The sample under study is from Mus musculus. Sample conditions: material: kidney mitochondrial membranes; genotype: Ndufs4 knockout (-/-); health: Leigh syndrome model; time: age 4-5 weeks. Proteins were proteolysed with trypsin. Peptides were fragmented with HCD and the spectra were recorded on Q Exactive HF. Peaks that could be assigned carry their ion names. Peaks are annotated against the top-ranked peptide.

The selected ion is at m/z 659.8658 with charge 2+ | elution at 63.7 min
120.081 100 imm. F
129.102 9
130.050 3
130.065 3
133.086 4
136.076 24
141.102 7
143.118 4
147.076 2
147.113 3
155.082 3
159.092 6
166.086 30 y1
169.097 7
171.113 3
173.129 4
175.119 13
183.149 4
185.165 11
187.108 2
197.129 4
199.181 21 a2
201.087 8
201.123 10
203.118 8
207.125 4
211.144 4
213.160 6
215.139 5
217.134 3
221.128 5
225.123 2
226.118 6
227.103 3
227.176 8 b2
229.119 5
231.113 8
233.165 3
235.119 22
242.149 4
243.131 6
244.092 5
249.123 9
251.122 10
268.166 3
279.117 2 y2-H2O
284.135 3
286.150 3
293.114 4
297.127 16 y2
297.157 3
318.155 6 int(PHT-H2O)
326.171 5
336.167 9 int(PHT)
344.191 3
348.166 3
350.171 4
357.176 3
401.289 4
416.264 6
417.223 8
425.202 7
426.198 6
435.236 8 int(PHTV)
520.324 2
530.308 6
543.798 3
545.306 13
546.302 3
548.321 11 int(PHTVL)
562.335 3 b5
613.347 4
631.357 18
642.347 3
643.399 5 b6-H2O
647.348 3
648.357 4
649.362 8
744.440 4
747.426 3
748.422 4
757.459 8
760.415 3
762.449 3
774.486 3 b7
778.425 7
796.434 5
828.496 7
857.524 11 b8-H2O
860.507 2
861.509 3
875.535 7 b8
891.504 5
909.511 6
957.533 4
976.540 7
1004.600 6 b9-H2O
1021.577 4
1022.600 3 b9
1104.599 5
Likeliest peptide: LIPHTVLTFMF
Reliability: 99%
Modifications: none
Molecular formula: C65H99N13O14S
Monoisotopic mass: 1317.7155 Da
Matched intensity: 35%
Bond coverage: 6 of 10
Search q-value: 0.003
Source protein: Mitochondrial dicarboxylate carrier (Slc25a10, Q9QZD8)
Protein positions: 262-272
Protein's organism: Mus musculus
Termini: one end was not made by the enzyme
Residues whose order the peaks leave open: P3-T5, V6-L7